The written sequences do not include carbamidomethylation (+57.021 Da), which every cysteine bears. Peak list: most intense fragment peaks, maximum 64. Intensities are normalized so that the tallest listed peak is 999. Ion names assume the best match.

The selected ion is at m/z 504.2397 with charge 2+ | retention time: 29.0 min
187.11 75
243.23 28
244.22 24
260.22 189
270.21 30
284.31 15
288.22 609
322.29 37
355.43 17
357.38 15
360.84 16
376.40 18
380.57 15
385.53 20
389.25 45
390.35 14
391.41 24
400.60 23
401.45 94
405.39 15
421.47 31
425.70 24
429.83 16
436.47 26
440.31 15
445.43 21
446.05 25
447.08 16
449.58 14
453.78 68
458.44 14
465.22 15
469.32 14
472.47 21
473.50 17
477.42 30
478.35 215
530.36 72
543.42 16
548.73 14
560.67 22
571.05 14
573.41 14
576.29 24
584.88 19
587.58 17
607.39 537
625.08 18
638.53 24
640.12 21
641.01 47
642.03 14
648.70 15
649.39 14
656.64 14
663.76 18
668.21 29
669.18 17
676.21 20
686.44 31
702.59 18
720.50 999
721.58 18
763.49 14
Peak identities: 322.29 (y(2) +M[+15.9949]R), 478.35 (y(4) +GV), 607.39 (y(5) +E), 720.50 (y(6) +I), 453.78 (y(7)++ +W), 288.22 (b(2) +TW), 401.45 (b(3) +I), 530.36 (b(4) +E), 686.44 (b(6) +GV), 270.21 (b(2)-H2O), 260.22 (a(2)), 721.58 (y(6) M+1)
First choice: TWIEGVM[+15.9949]R
Estimated probability: 99%
Modifications: oxidation on M7; Formula: C44H70N12O13S; Calculated monoisotopic mass: 1006.4906 Da; Precursor mass error: -25.5 ppm; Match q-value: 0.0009; Taxon: Homo sapiens; Specificity: one end was not made by the enzyme; Order taken from the database: G5-V6, M7-R8

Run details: Taxon: Homo sapiens. Sample details: material: cerebrospinal fluid; clinical group: pneumococcal meningitis; time: hospital admission, before antibiotics. Digested with trypsin. These are CID spectra acquired on LTQ Orbitrap. Low-resolution MS/MS; allow 0.5 m/z on fragment masses.